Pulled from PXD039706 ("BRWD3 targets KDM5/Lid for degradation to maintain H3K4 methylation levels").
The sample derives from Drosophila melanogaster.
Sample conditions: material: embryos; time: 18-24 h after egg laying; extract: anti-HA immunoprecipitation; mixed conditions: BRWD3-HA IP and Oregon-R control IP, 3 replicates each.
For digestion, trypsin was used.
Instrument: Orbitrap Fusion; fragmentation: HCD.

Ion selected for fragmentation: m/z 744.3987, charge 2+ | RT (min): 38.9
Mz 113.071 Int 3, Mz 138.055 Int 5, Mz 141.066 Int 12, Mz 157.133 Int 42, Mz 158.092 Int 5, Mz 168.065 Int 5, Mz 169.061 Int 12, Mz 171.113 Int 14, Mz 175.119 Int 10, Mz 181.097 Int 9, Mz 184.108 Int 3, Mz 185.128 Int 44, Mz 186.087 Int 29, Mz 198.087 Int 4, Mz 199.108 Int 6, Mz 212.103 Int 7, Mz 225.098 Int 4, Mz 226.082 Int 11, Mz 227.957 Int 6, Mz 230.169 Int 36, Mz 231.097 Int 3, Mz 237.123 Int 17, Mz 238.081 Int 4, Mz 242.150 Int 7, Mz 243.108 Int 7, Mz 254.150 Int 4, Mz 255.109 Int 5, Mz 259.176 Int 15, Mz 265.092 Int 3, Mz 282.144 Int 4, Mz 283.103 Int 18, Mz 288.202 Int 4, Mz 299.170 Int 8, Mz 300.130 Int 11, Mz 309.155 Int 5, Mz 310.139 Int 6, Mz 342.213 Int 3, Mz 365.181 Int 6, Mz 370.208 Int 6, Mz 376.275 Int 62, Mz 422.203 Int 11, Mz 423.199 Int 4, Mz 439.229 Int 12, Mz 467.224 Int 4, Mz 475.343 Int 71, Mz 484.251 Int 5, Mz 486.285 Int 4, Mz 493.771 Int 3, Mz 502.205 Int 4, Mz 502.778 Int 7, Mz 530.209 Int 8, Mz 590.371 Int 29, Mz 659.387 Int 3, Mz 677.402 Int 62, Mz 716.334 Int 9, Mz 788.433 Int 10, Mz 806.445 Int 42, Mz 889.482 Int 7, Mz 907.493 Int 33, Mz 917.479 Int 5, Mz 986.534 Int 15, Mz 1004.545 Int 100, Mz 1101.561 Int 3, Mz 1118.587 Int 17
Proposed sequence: ALGQNPTESDVK[+229.1629] (99%)
Modified residues: a TMT 6/10/11-plex tag on K12; Calculated mass: 1486.7830 Da; Share of listed intensity explained: 77%; Protein: Myosin-2 essential light chain (Mlc-c, P54357); Protein positions: 38-49; Protein's organism: Drosophila melanogaster; Neutral mass: 1486.783 Da; Stretches of unproven order: A1-L2
Assigned peaks:
mz,ion
376.275,y1
475.343,y2
590.371,y3
677.402,y4
806.445,y5
907.493,y6
1004.545,y7
502.778,y7(2+)
1118.587,y8
185.128,b2
242.150,b3
370.208,b4
484.251,b5
659.387,y4-18
788.433,y5-18
889.482,y6-18
986.534,y7-18
493.771,y7-18(2+)
1101.561,y8-17
467.224,b5-17
157.133,a2
342.213,a4
158.092,internal-GQ-28
171.113,internal-LG
181.097,internal-PT-18
184.108,internal-NP-28
186.087,internal-GQ
199.108,internal-PT
212.103,internal-NP
231.097,internal-TE
243.108,internal-QN
299.170,internal-LGQ
300.130,internal-GQN
530.209,internal-PTESD
230.169,cleaved tag